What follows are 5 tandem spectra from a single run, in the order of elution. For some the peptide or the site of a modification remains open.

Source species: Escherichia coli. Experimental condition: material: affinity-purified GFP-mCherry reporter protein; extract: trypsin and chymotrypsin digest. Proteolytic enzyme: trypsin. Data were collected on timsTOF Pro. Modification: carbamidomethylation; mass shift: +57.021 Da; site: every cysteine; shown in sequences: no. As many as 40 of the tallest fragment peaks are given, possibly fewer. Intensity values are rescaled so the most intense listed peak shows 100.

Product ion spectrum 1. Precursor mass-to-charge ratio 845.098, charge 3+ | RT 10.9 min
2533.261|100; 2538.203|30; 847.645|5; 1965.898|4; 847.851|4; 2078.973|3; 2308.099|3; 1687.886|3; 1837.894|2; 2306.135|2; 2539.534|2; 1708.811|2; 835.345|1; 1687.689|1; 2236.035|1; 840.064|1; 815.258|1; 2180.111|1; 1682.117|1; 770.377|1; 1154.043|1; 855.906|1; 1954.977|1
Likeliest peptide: ILEVLQEPDNHHVS[+27.9949]AEDLYKR
Conf.: 30%
Also possible: n/a
Annotated peaks:
1154.043 y19++
1708.811 y14
1965.898 y16
2078.973 y17
2533.261 precursor

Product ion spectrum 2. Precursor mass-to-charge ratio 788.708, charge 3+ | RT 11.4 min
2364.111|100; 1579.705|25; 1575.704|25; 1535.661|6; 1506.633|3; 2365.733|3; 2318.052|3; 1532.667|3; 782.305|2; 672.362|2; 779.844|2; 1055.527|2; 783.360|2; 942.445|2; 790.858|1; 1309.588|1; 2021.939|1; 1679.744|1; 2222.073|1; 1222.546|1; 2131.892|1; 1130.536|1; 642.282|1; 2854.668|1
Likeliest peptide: AAS[+27.9949]EAVKDAALSCDQFFVNHR
Conf.: 35%
Also possible: n/a
Annotated peaks:
672.362 y5
783.360 b8-NH3
942.445 b10
1055.527 b11
1222.546 y9
1309.588 y10
1679.744 y14
2222.073 y19
2364.111 precursor

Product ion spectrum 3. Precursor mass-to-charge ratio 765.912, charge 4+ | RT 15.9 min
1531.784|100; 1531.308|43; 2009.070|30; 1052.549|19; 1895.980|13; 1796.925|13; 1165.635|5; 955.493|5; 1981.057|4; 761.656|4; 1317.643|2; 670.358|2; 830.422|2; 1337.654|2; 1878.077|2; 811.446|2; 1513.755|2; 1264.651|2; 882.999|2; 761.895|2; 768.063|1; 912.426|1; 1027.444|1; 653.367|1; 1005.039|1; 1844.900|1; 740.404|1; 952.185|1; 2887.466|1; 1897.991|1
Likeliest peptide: HAEFLAQDDGVIHLLHVLPGSASLS[+27.9949]LHR
Conf.: 30%
Also possible: n/a
Annotated peaks:
653.367 y5
670.358 b18+++
740.404 y6
761.656 precursor-NH3++++
811.446 y7
830.422 b15++
882.999 y16++
912.426 b8
955.493 y9
1005.039 b18++
1027.444 b9
1052.549 y10
1165.635 y11
1796.925 b16
1878.077 y17
1895.980 b17
1981.057 a18
2009.070 b18

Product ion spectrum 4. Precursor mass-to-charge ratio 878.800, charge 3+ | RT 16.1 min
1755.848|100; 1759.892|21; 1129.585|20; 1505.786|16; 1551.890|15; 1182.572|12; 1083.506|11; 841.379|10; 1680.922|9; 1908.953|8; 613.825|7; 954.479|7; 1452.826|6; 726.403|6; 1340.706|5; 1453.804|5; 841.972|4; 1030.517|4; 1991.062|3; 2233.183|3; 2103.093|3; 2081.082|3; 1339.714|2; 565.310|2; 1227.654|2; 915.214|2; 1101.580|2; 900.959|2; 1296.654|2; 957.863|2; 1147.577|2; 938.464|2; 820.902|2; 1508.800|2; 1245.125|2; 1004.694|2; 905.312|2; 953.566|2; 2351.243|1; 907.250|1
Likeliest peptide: SKGEELFT[-18.0106]GVVPILVELDGDVNGHK
Conf.: 60%
Also possible: S[-18.0106]KGEELFTGVVPILVELDGDVNGHK [20%]
The peaks do not settle the modification site.
Annotated peaks, taking the likeliest candidate:
613.825 b12++
841.379 y8
954.479 y9
1030.517 b10
1083.506 y10
1129.585 b11
1182.572 y11
1339.714 b13
1452.826 b14
1505.786 y14
1551.890 b15
1680.922 b16
1991.062 y19
2081.082 b20
2233.183 y21
2351.243 b23

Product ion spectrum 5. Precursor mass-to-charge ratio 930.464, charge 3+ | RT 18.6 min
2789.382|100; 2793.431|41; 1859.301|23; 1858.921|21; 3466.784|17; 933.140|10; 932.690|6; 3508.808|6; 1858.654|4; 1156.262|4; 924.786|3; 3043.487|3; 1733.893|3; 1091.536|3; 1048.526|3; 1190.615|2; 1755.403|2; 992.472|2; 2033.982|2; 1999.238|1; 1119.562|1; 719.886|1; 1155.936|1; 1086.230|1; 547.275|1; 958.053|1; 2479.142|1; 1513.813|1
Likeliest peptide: not identified